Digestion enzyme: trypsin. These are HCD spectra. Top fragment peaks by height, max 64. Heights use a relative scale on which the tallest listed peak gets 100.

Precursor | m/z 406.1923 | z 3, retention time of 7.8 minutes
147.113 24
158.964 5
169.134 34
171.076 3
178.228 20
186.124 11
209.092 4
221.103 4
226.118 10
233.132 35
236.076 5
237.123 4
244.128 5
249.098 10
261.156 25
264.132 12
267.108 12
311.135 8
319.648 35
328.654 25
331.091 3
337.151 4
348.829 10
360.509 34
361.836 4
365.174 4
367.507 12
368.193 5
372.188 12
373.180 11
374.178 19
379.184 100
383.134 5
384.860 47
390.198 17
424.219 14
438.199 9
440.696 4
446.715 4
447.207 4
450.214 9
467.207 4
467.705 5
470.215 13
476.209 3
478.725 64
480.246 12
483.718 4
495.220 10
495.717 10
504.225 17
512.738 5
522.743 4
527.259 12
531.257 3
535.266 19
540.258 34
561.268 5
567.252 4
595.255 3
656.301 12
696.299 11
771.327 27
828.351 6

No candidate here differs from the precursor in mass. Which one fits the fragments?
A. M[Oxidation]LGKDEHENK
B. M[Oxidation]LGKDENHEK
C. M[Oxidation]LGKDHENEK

Option: A; peptide: M[Oxidation]LGKDEHENK. Matches among the b and y ions: 12 for A, 10 for B and 9 for C.

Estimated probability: 99%
Explained peaks: y1 = 147.113, a2 = 233.132, y2-NH3 = 244.128, y2 = 261.156, y4^2 = 264.132, y5-H2O^2 = 319.648, y5^2 = 328.654, b6-NH3^2 = 337.151, y3-H2O = 372.188, p-CH4SO^3 = 384.860, y3 = 390.198, y7^2 = 450.214, y8-NH3^2 = 470.215, y8^2 = 478.725, y4 = 527.259, y9^2 = 535.266, b5 = 561.268, y5 = 656.301, y6 = 771.327